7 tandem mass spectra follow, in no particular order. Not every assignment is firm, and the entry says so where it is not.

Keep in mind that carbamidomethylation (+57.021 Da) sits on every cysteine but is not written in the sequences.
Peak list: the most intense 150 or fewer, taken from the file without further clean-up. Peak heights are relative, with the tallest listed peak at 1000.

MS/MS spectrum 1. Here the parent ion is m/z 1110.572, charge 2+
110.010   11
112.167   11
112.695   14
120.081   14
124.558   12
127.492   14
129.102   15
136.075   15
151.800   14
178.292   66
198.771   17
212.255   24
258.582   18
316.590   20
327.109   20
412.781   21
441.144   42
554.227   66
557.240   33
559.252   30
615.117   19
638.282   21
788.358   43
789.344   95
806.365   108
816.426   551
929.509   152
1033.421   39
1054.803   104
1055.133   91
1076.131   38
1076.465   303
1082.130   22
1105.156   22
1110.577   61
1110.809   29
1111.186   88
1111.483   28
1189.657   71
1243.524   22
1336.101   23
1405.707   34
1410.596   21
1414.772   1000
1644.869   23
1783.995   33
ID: LGYAGNTEPQFIIPS[Formyl]CIAIK - 35%
What each peak is: 120.081 [immonium F]; 129.102 [y1-H2O]; 136.075 [immonium Y]; 557.240 [internal PS[Formyl]CIA]; 559.252 [b6-NH3]; 788.358 [b8-H2O]; 789.344 [b8-NH3]; 806.365 [b8]; 816.426 [y7]; 929.509 [y8]; 1189.657 [y10]; 1414.772 [y12]; 1644.869 [y14]

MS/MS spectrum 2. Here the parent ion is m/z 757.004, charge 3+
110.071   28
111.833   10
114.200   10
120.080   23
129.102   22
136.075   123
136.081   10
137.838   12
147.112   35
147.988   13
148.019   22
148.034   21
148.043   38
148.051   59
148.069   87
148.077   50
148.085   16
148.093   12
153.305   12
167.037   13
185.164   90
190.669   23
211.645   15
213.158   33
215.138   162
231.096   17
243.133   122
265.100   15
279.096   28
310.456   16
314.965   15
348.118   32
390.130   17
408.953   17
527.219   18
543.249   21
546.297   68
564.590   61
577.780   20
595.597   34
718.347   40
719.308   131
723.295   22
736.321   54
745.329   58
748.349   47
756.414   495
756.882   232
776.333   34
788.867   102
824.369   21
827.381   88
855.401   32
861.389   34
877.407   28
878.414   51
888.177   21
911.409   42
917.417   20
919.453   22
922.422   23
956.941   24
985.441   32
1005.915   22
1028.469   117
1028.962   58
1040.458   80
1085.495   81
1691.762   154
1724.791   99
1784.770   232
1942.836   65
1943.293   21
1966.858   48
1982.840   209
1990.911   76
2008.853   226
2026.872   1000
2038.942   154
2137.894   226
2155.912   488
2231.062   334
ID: IEGYDDQVLITEHGDLGNSR + a calcium ion in place of two protons (+37.947 Da) (site open) - 40%
What each peak is: 110.071 [immonium H]; 136.075 [immonium Y]; 185.164 [internal VL-CO]; 213.158 [internal VL]; 215.138 [a2]; 231.096 [internal TE]; 243.133 [b2]; 279.096 [internal YD]; 543.249 [y10 2+]; 546.297 [y5]; 718.347 [y7]; 719.308 [y19 3+]; 776.333 [b13 2+]; 855.401 [y8]; 1085.495 [y10]; 1691.762 [y15]; 2008.853 [y18-H2O]; 2026.872 [y18]; 2137.894 [y19-H2O]; 2155.912 [y19]

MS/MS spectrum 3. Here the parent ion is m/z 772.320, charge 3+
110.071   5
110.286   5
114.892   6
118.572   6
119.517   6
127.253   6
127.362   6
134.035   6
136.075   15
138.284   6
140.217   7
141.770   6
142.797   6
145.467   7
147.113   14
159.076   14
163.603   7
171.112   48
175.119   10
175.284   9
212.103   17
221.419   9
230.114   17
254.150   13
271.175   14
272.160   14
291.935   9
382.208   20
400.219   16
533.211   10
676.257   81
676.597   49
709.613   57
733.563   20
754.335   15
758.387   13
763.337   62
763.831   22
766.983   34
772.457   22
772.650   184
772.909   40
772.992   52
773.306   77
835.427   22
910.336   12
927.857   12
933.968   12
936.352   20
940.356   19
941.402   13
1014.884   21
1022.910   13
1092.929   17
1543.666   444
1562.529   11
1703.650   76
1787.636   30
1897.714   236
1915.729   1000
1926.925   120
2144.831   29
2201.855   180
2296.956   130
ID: LGTQPDSASSTYQENYEQMK and a calcium ion in place of two protons (+37.947 Da), position not fixed by the fragments - 40%
What each peak is: 136.075 [immonium Y]; 147.113 [y1]; 159.076 [internal GT]; 171.112 [b2]; 212.103 [internal TQ-H2O]; 230.114 [internal TQ]; 254.150 [b3-H2O]; 272.160 [b3]; 382.208 [b4-H2O]; 400.219 [b4]; 941.402 [y7]; 1897.714 [y16-H2O]; 1915.729 [y16]; 2144.831 [y18]; 2201.855 [y19]

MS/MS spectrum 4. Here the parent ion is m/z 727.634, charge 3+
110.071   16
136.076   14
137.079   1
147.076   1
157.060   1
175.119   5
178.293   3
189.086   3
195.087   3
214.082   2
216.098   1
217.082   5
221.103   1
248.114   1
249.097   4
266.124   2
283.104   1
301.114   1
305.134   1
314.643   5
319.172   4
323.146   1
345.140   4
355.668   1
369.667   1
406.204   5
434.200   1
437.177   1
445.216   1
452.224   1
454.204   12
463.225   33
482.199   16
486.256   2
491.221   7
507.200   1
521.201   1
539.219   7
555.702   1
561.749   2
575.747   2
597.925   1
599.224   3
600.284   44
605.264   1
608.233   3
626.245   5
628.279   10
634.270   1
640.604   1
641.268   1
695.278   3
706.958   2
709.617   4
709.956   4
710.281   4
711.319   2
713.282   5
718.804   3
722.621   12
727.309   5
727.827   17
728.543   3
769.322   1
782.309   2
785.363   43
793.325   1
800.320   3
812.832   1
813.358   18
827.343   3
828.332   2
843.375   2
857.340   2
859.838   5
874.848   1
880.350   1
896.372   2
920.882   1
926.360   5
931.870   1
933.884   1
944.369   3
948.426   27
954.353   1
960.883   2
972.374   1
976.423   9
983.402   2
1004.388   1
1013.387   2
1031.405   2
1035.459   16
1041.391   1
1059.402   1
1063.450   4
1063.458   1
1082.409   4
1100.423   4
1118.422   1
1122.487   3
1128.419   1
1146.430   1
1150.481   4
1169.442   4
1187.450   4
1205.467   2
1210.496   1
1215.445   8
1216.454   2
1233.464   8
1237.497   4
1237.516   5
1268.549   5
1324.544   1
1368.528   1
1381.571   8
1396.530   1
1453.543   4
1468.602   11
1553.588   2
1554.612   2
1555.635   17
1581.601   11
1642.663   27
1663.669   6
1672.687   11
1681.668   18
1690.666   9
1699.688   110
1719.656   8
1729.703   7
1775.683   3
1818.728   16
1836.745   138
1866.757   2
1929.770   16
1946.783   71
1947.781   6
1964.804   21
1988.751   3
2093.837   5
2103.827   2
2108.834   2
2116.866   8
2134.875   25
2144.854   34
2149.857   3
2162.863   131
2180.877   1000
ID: SEQHGSSSGSSS[Formyl]SYGQHGSGSR - 20% / SEQHGSSSGSS[Formyl]SSYGQHGSGSR - 20% / SEQHGSSSGS[Formyl]SSSYGQHGSGSR - 20% / SEQHGSSS[Formyl]GSSSSYGQHGSGSR - 20%
What each peak is (best match): 110.071 [immonium H]; 136.076 [immonium Y]; 137.079 [immonium Y isotope]; 175.119 [y1]; 189.086 [a2]; 217.082 [b2]; 319.172 [y3]; 323.146 [internal QHG]; 345.140 [b3]; 355.668 [y7-H2O 2+]; 406.204 [y4]; 445.216 [y5-H2O]; 454.204 [a4]; 463.225 [y5]; 482.199 [b4]; 507.200 [b11-H2O 2+]; 539.219 [b5]; 575.747 [y11 2+]; 600.284 [y6]; 695.278 [b7-H2O]; 711.319 [y7-NH3]; 713.282 [b7]; 769.322 [y16-H2O 2+]; 782.309 [b8-H2O]; 785.363 [y8]; 800.320 [b8]; 812.832 [y17-H2O 2+]; 857.340 [b9]; 859.838 [b17 2+]; 926.360 [b10-H2O]; 944.369 [b10]; 948.426 [y9]; 1013.387 [b11-H2O]; 1031.405 [b11]; 1035.459 [y10]; 1128.419 [b12-H2O]; 1146.430 [b12]; 1150.481 [y11]; 1205.467 [a13]; 1215.445 [b13-H2O]; 1216.454 [b13-H2O isotope]; 1233.464 [b13]; 1237.516 [y12]; 1324.544 [y13]; 1368.528 [a14]; 1381.571 [y14]; 1396.530 [b14]; 1453.543 [b15]; 1468.602 [y15]; 1555.635 [y16]; 1581.601 [b16]; 1642.663 [y17]; 1681.668 [y18-H2O]; 1699.688 [y18]; 1775.683 [b18]; 1818.728 [y19-H2O]; 1836.745 [y19]; 1946.783 [y20-H2O]; 1947.781 [y20-H2O isotope]; 1964.804 [y20]; 1988.751 [b21-H2O]; 2093.837 [y21]; 2180.877 [p]

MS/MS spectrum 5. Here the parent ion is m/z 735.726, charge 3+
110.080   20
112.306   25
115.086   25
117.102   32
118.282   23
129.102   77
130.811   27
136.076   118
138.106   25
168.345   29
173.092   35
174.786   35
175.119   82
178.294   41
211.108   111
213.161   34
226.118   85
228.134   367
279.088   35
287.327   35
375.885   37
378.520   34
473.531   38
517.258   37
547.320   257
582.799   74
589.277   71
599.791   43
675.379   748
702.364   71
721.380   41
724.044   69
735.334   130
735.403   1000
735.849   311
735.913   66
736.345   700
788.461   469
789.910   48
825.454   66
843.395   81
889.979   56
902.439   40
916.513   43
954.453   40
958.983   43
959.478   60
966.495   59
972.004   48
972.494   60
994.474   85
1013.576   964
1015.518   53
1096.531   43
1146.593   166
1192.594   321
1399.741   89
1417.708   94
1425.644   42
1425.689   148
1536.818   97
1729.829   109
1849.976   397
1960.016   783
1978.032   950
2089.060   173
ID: VQQAELHT[Formyl]GSLPQIQSTALR - 50% / VQQAELHTGS[Formyl]LPQIQSTALR - 40%
What each peak is (best match): 173.092 [internal TA]; 175.119 [y1]; 211.108 [b2-NH3]; 226.118 [internal PQ]; 228.134 [b2]; 547.320 [y5]; 675.379 [y6]; 788.461 [y7]; 825.454 [y15 2+]; 889.979 [y16 2+]; 916.513 [y8]; 959.478 [b18 2+]; 1013.576 [y9]; 1192.594 [b11]; 1399.741 [y13]; 1417.708 [b13]; 1536.818 [y14]; 1849.976 [y17]; 1960.016 [y18-H2O]; 1978.032 [y18]; 2089.060 [y19-NH3]

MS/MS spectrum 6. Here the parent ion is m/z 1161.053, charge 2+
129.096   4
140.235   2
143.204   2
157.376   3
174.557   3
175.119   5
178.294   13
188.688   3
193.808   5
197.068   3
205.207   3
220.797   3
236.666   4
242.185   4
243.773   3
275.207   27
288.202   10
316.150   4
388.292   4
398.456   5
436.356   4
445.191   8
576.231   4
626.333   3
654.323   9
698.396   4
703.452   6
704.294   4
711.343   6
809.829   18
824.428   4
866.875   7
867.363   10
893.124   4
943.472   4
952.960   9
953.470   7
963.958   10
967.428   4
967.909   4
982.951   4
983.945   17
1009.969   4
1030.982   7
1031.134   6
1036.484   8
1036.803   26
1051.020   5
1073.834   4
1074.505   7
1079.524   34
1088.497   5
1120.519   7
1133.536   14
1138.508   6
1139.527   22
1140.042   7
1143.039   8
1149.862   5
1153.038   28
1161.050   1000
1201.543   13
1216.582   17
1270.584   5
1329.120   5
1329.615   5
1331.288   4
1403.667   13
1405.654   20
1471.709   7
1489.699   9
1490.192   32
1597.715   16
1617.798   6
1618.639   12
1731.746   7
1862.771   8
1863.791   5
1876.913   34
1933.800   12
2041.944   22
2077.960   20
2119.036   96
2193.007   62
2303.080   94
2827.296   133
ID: SDLEMQYETLQEELMALKK and a sodium ion in place of a proton (+21.982 Da), position not fixed by the fragments - 90%
What each peak is: 275.207 [y2]; 316.150 [b3]; 388.292 [y3]; 445.191 [b4]; 576.231 [b5]; 703.452 [y6]; 704.294 [b6]; 867.363 [b7]; 1051.020 [y17-H2O 2+]; 1161.050 [p 2+]; 1617.798 [y13]; 1618.639 [b13]; 1731.746 [b14]; 1862.771 [b15]; 1876.913 [y15]; 1933.800 [b16]; 2119.036 [y17]

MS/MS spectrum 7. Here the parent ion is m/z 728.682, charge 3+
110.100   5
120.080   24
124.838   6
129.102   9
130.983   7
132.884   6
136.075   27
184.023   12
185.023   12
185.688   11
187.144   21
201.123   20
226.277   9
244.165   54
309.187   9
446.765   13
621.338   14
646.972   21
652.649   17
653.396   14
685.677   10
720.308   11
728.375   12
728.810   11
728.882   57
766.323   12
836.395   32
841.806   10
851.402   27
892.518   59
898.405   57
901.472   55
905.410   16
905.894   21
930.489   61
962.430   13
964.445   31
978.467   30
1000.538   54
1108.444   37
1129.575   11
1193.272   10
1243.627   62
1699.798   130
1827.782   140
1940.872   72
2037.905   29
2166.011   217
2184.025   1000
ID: EVQQPSMPVEEPAAPAQLPK with a calcium ion in place of two protons (+37.947 Da); the site is not settled - 40%
What each peak is: 129.102 [y1-H2O]; 201.123 [a2]; 244.165 [y2]; 446.765 [y9 2+]; 653.396 [y6]; 892.518 [y9]; 978.467 [y18 2+]; 1699.798 [y16]; 1827.782 [b17]; 1940.872 [b18]; 2037.905 [b19]; 2184.025 [p]

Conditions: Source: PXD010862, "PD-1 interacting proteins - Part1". This sample is of Mus musculus origin. The study identifies proteins interacting with the coinhibitory receptor PD-1 in primary mouse CD4+ effector T cells by affinity purification of endogenously Twin-Strep-tagged PD-1 followed by mass spectrometry. Cells from PD-1-OST knock-in mice and from wild-type control mice were left unstimulated or treated with pervanadate for 2, 5 or 15 min, in three independent biological replicates. Proteolytic enzyme: trypsin. Spectrometer: Orbitrap Fusion Lumos. Peaks come from MaxQuant's processed lists, in which most multiply charged fragments are given as 1+.